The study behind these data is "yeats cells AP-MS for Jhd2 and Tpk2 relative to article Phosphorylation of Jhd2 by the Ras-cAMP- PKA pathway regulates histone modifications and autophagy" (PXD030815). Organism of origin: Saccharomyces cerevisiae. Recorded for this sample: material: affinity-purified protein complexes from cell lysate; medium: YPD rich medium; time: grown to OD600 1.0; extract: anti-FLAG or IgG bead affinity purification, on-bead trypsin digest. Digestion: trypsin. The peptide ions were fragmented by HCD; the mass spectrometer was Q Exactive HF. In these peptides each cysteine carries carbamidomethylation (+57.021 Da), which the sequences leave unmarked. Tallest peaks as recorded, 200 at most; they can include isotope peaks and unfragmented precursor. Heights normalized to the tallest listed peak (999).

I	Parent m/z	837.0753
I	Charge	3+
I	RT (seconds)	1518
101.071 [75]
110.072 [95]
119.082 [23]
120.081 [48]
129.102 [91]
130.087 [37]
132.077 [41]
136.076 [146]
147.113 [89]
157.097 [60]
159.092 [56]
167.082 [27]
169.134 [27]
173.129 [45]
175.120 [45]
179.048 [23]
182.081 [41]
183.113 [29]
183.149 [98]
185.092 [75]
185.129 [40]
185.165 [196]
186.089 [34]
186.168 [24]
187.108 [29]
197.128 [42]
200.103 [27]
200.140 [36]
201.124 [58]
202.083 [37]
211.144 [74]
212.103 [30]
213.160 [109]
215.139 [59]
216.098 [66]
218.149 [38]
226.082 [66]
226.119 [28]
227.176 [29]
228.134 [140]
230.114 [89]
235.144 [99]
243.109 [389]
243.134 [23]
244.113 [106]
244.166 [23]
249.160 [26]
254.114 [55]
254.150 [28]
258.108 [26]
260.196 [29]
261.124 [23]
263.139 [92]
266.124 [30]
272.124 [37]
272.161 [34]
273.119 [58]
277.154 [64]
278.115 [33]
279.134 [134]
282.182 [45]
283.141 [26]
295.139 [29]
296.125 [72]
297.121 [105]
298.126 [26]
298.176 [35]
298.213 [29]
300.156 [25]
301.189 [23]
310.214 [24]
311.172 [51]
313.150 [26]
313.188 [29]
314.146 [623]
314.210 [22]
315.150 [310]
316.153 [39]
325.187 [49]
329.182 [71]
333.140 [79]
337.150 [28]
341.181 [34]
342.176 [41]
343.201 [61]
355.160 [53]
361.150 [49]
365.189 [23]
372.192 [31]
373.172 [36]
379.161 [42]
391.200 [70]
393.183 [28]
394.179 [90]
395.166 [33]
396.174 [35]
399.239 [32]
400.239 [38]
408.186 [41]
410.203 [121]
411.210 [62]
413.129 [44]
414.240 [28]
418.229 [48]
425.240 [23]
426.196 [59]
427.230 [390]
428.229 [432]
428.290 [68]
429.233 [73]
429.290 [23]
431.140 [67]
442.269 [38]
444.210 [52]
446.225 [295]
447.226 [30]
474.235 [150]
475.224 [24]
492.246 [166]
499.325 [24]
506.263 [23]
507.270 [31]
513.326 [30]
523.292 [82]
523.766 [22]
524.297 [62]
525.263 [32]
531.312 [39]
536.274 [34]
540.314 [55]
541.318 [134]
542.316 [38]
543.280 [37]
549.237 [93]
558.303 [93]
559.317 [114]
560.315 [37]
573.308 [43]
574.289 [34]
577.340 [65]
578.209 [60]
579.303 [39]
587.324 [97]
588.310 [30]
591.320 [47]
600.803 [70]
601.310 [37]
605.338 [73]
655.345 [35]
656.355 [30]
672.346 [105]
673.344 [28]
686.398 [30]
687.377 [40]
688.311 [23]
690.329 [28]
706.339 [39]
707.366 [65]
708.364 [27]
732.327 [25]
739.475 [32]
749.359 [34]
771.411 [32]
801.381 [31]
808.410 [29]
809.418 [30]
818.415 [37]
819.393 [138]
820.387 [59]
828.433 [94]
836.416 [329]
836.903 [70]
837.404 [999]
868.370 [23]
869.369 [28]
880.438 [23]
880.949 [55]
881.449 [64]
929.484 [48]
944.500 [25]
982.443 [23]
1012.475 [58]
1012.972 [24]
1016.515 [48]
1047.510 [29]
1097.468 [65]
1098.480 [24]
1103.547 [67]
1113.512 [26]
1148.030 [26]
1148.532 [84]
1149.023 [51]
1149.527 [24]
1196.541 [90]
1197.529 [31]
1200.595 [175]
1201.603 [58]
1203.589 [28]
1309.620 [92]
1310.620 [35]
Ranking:
1. TQEQMNHLDVLPSSTGVNPNATR (prob. 0.99)
Calculated monoisotopic mass: 2508.2027 Da
Precursor error: +0.5 ppm
Residues whose order the peaks leave open: T1-Q2, E3-H7, P19-T22
Ion assignments: 101.07: imm Q; 110.07: imm H; 175.12: y1; 212.10: b2-H2O; 230.11: b2; 543.28: y11-H2O++; 549.24: b9++; 558.30: y5; 600.80: y12++; 672.35: y6; 673.34: y6 iso1; 771.41: y7; 828.43: y8; 869.37: b7; 880.95: y17-NH3++; 881.45: y17-NH3++ iso1; 929.48: y9; 982.44: b8; 1016.52: y10; 1097.47: b9; 1098.48: b9 iso1; 1103.55: y11; 1196.54: b10; 1200.60: y12; 1201.60: y12 iso1; 1309.62: b11; 1310.62: b11 iso1